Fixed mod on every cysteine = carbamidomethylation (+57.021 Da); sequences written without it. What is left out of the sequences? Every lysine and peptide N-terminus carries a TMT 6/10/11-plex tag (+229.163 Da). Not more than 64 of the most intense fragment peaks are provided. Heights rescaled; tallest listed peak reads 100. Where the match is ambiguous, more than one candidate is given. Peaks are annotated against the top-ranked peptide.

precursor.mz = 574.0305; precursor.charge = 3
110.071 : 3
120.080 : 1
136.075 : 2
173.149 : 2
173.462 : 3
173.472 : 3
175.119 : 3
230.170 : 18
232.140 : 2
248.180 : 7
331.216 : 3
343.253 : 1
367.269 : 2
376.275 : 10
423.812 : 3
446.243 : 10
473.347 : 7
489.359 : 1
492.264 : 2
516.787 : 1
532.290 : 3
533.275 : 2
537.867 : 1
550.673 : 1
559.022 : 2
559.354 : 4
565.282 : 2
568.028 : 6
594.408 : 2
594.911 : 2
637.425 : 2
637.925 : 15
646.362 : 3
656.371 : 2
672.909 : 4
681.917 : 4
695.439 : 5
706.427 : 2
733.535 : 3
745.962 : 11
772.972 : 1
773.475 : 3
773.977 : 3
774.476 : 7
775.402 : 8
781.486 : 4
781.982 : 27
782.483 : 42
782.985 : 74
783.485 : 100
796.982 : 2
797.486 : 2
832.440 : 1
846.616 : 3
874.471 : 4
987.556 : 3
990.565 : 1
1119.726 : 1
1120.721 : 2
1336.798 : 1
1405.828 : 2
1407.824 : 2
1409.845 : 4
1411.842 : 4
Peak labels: 376.28: y1 +K; 733.54: y2 +K; 367.27: y2²⁺; 846.62: y3 +L; 423.81: y3²⁺; 473.35: y4²⁺ +V; 537.87: y5²⁺ +E; 594.41: y6²⁺ +L; 637.93: y7²⁺ +S; 695.44: y8²⁺ +D; 331.22: b1 +T; 446.24: b2 +D; 533.28: b3 +S; 646.36: b4 +L; 775.40: b5 +E; 874.47: b6 +V; 987.56: b7 +L; 672.91: b8²⁺ +K; 568.03: parent-H2O³⁺; 230.17: intact tag; 594.91: y6²⁺+i
Rank 1: TDSLEVLKK
Certainty: near certain
Monoisotopic mass: 1719.0751 Da
Precursor error: -3.1 ppm
Bonds covered: 8 of 8
Protein's organism: Chaetomium thermophilum
Measured neutral mass: 1719.070 Da
Order not shown by the fragments: none

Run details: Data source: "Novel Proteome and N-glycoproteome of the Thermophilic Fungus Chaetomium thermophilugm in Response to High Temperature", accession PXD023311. The origin of the sample is Thermochaetoides thermophila. Experimental condition: strain: CGMCC 3.17990; material: mycelium; medium: CCM medium; time: 3 days growth; temperature: 30, 50 and 55 °C mixed in one TMT set; fraction: 10. Protease: trypsin. Spectra were acquired by HCD fragmentation; the instrument was Q Exactive Plus.